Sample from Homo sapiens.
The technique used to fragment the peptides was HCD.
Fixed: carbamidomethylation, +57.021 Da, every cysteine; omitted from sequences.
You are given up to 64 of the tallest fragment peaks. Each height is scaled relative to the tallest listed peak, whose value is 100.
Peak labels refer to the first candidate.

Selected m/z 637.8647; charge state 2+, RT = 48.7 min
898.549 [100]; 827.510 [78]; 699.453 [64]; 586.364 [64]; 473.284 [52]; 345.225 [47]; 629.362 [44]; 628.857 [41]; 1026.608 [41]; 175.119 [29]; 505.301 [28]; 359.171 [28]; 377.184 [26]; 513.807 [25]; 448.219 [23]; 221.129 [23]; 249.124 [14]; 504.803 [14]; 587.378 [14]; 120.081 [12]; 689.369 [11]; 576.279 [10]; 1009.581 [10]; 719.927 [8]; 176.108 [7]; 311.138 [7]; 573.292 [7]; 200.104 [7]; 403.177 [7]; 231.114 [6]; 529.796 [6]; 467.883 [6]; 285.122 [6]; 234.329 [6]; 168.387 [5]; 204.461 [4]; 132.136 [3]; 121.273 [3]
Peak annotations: y1 at 175.119, y3 at 345.225, y4 at 473.284, y5 at 586.364, y6 at 699.453, y7 at 827.510, y8 at 898.549, y9 at 1026.608, y9^2 at 513.807, b2 at 249.124, b3 at 377.184, b4 at 448.219, b5 at 576.279, b6 at 689.369, y9-NH3 at 1009.581, b2-H2O at 231.114, b3-H2O at 359.171, a2 at 221.129, precursor-H2O^2 at 628.857, int QA at 200.104, immonium F at 120.081, precursor-H2O^2 M+1 at 629.362
Peptide call: FTQAQILQGLR
Confidence in the match: 0.99
Other candidates: none
Chemical formula: C57H95N17O16; Backbone bonds with an ion: 8 of 10; Order taken from the database: F1-T2, G9-L10